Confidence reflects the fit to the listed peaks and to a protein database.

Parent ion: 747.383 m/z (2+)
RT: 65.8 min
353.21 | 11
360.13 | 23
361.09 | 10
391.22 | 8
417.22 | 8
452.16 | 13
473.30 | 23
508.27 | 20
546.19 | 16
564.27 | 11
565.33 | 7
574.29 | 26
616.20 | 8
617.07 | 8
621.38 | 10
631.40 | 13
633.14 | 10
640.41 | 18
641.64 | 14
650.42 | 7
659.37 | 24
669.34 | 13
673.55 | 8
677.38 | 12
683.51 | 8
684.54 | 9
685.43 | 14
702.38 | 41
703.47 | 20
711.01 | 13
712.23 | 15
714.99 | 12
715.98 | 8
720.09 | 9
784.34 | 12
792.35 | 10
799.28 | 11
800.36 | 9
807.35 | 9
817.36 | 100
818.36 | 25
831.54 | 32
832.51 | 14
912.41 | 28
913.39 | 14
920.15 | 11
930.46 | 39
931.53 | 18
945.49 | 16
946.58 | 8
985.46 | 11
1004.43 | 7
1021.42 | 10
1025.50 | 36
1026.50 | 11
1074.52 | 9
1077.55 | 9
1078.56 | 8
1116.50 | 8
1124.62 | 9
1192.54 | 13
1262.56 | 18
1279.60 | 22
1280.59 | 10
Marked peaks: 817.36 y7, 702.38 y6, 930.46 y8, 912.41 y8-H2O, 574.29 y5, 818.36 y7 13C, 659.37 b6-H2O, 473.30 y4, 360.13 y3, 1279.60 y11, 703.47 y6 13C, 931.53 y8 13C, 1262.56 b11, 640.41 y11(2+), 546.19 b5-H2O, 913.39 y8-H2O 13C, 1192.54 y10, 677.38 b6, 564.27 b5, 792.35 b7, 1021.42 b9, 1280.59 y11 13C, 1077.55 y9, 417.22 b4, 1116.50 b10-H2O, 1078.56 y9 13C, 1004.43 b9-NH3
Leading candidate: TLSDFIDQTLQGR
Estimated probability: 0.99
Could also be: none
Molecular formula: C64H104N18O23
Theoretical neutral mass: 1492.7522 Da
Bond coverage: 10 of 12
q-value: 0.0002
Organism: Trypanosoma cruzi
Measured neutral mass: 1492.751 Da

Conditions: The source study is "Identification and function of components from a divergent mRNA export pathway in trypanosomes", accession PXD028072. This sample is of Trypanosoma cruzi Dm28c origin. Experimental condition: strain: Dm28c; genotype: wild type. The digesting enzyme was trypsin. MS/MS acquired on LTQ Orbitrap XL ETD. The fragment scans are low resolution (about ±0.5 m/z).